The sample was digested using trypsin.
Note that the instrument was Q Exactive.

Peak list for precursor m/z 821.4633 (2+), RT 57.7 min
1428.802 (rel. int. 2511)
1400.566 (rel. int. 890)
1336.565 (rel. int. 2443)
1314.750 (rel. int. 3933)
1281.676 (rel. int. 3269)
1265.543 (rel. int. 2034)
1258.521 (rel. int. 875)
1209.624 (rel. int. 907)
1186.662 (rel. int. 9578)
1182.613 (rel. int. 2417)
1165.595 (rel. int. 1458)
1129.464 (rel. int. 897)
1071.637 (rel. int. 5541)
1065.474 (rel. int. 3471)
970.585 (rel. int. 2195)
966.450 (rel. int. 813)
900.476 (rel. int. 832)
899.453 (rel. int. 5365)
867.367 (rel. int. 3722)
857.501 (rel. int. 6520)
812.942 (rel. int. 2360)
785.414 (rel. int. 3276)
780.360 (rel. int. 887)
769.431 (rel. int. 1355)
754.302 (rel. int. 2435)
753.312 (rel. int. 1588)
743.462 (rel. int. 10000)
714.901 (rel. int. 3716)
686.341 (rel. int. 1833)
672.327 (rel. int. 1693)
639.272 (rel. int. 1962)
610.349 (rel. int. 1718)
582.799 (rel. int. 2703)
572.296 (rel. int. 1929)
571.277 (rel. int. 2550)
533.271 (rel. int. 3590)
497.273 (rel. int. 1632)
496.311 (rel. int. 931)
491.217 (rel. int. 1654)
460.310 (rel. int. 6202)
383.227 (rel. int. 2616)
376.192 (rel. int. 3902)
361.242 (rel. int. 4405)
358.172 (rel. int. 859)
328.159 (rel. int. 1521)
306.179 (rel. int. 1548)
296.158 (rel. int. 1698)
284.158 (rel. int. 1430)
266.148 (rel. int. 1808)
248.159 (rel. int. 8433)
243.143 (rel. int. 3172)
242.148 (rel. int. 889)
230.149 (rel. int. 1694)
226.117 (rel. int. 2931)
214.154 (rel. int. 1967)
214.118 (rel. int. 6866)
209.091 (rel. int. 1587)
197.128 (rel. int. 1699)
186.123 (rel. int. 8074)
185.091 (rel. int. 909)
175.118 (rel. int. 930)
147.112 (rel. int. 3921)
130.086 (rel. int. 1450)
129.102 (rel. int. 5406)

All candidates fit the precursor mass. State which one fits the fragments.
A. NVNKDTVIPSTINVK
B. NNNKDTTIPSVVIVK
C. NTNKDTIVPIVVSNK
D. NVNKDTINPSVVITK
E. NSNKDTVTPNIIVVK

Answer: D

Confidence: 99%
Interpreted peaks: 147.112: y_1; 248.159: y_2; 361.242: y_3; 460.310: y_4; 743.462: y_7; 857.501: y_8; 970.585: y_9; 1071.637: y_10; 1186.662: y_11; 1314.750: y_12; 1428.802: y_13; 714.901: y_13(2+); 214.118: b_2; 328.159: b_3; 571.277: b_5; 672.327: b_6; 785.414: b_7; 899.453: b_8; 1182.613: b_11; 1281.676: b_12; 129.102: y_1-H2O; 130.086: y_1-NH3; 230.149: y_2-H2O; 533.271: b_10-H2O(2+); 582.799: b_11-H2O(2+); 186.123: a_2; 812.942: prec-NH3(2+); 185.091: int. PS; 243.143: int. NK; 266.148: int. PSV-H2O; 284.158: int. PSV; 358.172: int. NKD; 383.227: int. PSVV; 496.311: int. PSVVI